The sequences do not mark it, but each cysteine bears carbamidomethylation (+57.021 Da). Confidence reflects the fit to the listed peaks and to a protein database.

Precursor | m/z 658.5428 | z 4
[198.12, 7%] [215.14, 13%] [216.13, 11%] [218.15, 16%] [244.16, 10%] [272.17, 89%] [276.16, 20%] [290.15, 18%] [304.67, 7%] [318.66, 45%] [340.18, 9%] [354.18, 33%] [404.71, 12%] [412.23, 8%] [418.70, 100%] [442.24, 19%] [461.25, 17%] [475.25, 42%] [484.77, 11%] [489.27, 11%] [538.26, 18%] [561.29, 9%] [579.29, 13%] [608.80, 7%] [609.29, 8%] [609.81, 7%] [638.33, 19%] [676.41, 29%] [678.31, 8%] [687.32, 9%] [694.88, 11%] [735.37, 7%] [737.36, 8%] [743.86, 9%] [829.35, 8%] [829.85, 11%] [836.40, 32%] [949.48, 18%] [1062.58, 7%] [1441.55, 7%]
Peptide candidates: {"ARVDHGAEIITQS[Phospho]PGRS[Phospho]SVAS[Phospho]PR": "tentative", "ARVDHGAEIITQS[Phospho]PGRSS[Phospho]VAS[Phospho]PR": "tentative"}
These differ only in where the modification sits.
Assignments (first sequence): 418.70 = b8^2+, 272.17 = y2, 318.66 = b6^2+, 475.25 = b9^2+, 354.18 = b7^2+, 836.40 = b8, 442.24 = b4, 290.15 = b5^2+, 538.26 = b15^3+, 949.48 = b9, 215.14 = internal-IT, 561.29 = b5-18, 412.23 = y4-98, 1062.58 = b10

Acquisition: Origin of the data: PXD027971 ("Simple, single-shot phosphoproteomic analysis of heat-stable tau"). The study's record names Macaca mulatta and Rattus norvegicus. Sample details: material: dorsolateral prefrontal cortex; time: 25.3 years of age; age group: aged; extract: heat-stable fraction, TiO2 phosphopeptide enrichment. Enzymatic digestion was performed using trypsin. Instrument: Q Exactive.